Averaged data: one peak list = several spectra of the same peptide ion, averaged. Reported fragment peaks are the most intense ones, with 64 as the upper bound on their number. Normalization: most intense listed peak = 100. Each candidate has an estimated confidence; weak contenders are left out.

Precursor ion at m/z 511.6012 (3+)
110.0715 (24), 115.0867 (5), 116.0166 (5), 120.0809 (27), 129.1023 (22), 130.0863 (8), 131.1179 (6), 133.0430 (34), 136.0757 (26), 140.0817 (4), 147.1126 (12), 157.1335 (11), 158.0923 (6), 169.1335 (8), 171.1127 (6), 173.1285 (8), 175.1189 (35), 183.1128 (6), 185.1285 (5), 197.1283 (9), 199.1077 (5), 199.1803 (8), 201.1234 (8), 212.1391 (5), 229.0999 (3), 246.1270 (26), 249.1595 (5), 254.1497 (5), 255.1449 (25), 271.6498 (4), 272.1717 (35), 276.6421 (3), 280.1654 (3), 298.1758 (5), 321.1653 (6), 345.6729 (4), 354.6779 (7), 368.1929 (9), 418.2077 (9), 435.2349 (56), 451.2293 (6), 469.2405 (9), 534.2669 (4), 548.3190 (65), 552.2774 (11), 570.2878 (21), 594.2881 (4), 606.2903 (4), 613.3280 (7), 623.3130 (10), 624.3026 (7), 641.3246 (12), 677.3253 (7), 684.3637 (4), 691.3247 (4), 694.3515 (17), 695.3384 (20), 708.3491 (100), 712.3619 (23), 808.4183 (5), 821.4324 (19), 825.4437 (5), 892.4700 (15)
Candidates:
1. TPVGNTAAIC[Carbamidomethyl]IYPR 98%
PTMs: carbamidomethylation on C10
Elemental formula: C67H109N19O20S
Calculated mass: 1531.7817 Da
Explained intensity: 75%
Organism: Escherichia coli
Fragment matches: 133.0430 imm(C(cam)), 136.0757 imm(Y), 157.1335 int AI-CO, 158.0923 y1-NH3, 169.1335 int PV-CO, 171.1127 a2, 175.1189 y1, 185.1285 int AI, 197.1283 int PV, 199.1077 b2, 254.1497 int PVG, 255.1449 y2-NH3, 272.1717 y2, 280.1654 b3-H2O, 298.1758 b3, 354.6779 y5^2+, 368.1929 int PVGN, 418.2077 y3-NH3, 435.2349 y3, 451.2293 b5-H2O, 469.2405 b5, 548.3190 y4, 552.2774 b6-H2O, 570.2878 b6, 613.3280 a7, 623.3130 b7-H2O, 624.3026 b7-NH3, 641.3246 b7, 684.3637 a8, 691.3247 y5-NH3, 694.3515 b8-H2O, 695.3384 b8-NH3, 708.3491 y5, 712.3619 b8, 808.4183 b9-NH3, 821.4324 y6, 825.4437 b9, 892.4700 y7

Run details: Material from Escherichia coli was analysed. Fragmentation method: HCD.